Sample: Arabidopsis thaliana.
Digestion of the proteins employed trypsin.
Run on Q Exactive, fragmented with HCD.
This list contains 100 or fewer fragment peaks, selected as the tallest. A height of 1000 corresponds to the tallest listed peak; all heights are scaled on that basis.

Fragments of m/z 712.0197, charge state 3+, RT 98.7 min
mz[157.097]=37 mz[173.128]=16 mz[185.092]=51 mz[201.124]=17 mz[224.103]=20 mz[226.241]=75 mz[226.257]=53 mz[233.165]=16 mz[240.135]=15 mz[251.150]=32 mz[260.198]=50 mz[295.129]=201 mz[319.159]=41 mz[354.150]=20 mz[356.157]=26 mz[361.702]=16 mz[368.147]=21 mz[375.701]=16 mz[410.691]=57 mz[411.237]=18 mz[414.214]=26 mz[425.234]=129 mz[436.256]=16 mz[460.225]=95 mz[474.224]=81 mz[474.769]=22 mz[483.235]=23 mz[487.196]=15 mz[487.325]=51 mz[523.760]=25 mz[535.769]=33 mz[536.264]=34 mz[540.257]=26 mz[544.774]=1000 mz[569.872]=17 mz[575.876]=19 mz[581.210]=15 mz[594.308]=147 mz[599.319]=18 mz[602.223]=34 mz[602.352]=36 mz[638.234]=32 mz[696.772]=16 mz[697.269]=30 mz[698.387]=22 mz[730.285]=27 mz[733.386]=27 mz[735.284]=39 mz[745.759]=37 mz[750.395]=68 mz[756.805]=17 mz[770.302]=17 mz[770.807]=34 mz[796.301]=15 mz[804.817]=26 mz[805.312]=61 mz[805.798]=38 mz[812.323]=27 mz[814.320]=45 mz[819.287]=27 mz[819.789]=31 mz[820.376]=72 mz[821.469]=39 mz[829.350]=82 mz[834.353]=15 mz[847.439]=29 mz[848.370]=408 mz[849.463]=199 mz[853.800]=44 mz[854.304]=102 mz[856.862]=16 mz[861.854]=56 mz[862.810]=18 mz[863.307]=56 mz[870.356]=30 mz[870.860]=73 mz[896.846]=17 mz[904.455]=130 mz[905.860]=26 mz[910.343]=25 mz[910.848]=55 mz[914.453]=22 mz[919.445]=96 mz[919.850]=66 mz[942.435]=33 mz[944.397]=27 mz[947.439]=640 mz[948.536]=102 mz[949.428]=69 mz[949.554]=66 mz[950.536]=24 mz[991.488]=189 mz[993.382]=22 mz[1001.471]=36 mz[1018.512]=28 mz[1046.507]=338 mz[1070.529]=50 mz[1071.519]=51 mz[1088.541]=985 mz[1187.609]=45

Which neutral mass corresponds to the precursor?
Multiplying (m/z − 1.00728) by 3 gives a neutral mass of 2133.037 Da.

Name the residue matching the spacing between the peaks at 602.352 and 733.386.
For a gap of 131.034, the match is methionine (M), with residue mass 131.040.

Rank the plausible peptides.
1. IHYS[Phospho]GPLVVPSGNMDQVLK (very high, 99%)

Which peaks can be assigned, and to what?
260.198 y2; 487.325 y4; 602.352 y5; 733.386 y6; 847.439 y7; 904.455 y8; 991.488 y9; 1088.541 y10; 544.774 y10++; 1187.609 y11; 594.308 y11++; 251.150 b2; 414.214 b3; 581.210 b4; 638.234 b5; 735.284 b6; 368.147 b6++; 848.370 b7; 947.439 b8; 474.224 b8++; 1046.507 b9; 523.760 b9++; 1070.529 y10-H2O; 1071.519 y10-NH3; 535.769 y10-H2O++; 536.264 y10-NH3++; 483.235 b4-H3PO4; 540.257 b5-H3PO4; 319.159 b6-H3PO4++; 750.395 b7-H3PO4; 375.701 b7-H3PO4++; 849.463 b8-H3PO4; 425.234 b8-H3PO4++; 948.536 b9-H3PO4; 474.769 b9-H3PO4++; 820.376 a7; 919.445 a8; 1018.512 a9; 157.097 int(PS-CO); 185.092 int(PS); 356.157 int(PSGN); 487.196 int(PSGNM); 602.223 int(PSGNMD)

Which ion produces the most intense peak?
The ion observed at m/z 544.774 is y10++. It represents the last 10 residues (PSGNMDQVLK), charge 2+.